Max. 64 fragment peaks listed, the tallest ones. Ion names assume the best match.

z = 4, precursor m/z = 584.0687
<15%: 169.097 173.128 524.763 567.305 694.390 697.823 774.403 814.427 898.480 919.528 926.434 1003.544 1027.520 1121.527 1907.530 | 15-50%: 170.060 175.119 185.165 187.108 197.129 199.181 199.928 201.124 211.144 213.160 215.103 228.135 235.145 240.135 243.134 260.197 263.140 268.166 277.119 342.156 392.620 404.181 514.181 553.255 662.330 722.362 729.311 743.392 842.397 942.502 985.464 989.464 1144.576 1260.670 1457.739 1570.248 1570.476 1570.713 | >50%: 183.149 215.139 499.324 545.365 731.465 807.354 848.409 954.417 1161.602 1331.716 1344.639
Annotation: 260.197 [y2], 545.365 [y5], 731.465 [y7], 919.528 [y9], 898.480 [y17++], 1003.544 [y19++], 215.103 [b2], 187.108 [a2]
ID: VDLPIEVHTHATTGMSVATLIK (fairly confident, 90%)
PTMs: none
Mass error: -0.2 ppm
Bond coverage: 7 of 21
Protein: Oxaloacetate decarboxylase alpha chain (oadA, A0A0B7GW12)
Stretches of unproven order: V1-D2, P4-I5, E6-T13, G14-M15, S16-V17, A18-L20, I21-K22

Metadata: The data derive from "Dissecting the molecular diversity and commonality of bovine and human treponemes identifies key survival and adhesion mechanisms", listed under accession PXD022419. Comparative genomics of bovine digital dermatitis treponemes, human treponemes and a bovine gastrointestinal treponeme, supported by shotgun proteomics of the sequenced strains grown in routine culture. Proteomes were used to confirm expression of genes unique to bovine strains, such as the phosphate utilisation cluster and the mannuronic acid sugar pathway. Digestion protease: trypsin. Acquisition instrument: Q Exactive.